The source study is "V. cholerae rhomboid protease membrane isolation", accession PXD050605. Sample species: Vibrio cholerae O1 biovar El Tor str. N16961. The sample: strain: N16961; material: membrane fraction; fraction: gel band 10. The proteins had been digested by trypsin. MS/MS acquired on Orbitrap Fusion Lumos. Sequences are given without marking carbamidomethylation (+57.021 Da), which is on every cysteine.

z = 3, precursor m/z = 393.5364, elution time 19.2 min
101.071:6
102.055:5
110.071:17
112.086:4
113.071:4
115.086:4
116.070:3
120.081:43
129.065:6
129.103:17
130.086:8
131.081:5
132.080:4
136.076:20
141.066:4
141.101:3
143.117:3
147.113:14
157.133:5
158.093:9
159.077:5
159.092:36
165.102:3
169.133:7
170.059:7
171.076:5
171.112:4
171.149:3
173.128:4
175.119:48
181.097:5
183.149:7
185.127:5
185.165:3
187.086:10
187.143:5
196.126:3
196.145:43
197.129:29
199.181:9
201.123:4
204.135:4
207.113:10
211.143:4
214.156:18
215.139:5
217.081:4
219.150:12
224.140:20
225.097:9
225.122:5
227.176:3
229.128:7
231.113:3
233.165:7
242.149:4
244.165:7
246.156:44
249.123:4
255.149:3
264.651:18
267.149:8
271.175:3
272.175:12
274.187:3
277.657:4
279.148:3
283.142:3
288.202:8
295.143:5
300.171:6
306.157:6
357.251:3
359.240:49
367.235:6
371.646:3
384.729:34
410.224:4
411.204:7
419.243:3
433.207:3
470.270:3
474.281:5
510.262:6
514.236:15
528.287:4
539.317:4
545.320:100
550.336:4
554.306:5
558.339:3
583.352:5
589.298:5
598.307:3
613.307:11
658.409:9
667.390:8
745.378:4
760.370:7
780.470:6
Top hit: GTLFFVSHDR
Chance of being right: 0.98
Could also be: none found
Error: -0.5 ppm | Cleavages seen: 5 of 9 | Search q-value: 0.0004 | Source protein: Probable ATP-binding protein YbiT (VC_1520, Q9KRW4) | Position in protein: 485-494 | Taxon: Vibrio cholerae | Observed mass: 1177.587 Da | Order not fixed by the main ion series: G1-T2, L3-F4, S7-D9
Labelled peaks: {"175.119": "y1", "120.081": "F immonium", "110.071": "H immonium", "514.236": "y4", "613.307": "y5", "158.093": "y1-NH3", "760.370": "y6", "244.165": "a3", "131.081": "a2", "159.077": "b2", "141.066": "b2-H2O", "112.086": "R-NH3 immonium"}